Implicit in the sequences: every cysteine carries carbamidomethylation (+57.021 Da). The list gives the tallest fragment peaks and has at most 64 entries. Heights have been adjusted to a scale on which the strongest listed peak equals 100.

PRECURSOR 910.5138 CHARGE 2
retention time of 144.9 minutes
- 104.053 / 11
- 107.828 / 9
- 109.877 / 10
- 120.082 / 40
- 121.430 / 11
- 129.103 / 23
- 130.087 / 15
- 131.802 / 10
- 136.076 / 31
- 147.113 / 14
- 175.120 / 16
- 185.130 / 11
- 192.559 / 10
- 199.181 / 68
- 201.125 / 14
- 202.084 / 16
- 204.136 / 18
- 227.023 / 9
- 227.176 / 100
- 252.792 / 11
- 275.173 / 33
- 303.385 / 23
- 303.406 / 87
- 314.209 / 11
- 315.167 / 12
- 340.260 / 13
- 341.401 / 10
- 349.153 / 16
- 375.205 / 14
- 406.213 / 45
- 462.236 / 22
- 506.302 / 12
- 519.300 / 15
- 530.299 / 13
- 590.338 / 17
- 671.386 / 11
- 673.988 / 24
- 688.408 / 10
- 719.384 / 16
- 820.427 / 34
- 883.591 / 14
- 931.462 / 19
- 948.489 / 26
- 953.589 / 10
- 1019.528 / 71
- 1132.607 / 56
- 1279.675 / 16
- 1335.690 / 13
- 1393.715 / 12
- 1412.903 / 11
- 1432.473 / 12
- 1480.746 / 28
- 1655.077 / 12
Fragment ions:
104.053  imm(M)
120.082  imm(F)
129.103  y1-H2O
130.087  y1-NH3
147.113  y1
185.130  int LA
199.181  a2
201.125  int LS
202.084  int SN
204.136  y2
227.176  b2
275.173  y3
314.209  int LLS
315.167  int LSN
340.260  b3
349.153  int SNF
375.205  int NFL
406.213  y4
462.236  int LSNF
519.300  y5
590.338  y6
671.386  b6-NH3
688.408  b6
719.384  y7
820.427  y8
931.462  y9-NH3
948.489  y9
1019.528  y10
1132.607  y11
1279.675  y12
1393.715  y13
1480.746  y14
First choice: ILLSNFLAQTEALMAGK
Chance of being right: 90%
Modifications: none; Formula: C82H138N20O24S; Theoretical neutral mass: 1818.9914 Da; Precursor mass error: +11.9 ppm; Matched intensity: 70%; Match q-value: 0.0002; Protein's organism: Drosophila melanogaster; Residues whose order the peaks leave open: none

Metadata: This one is from Drosophila melanogaster. The digest was prepared with trypsin. The peptide ions were fragmented by HCD.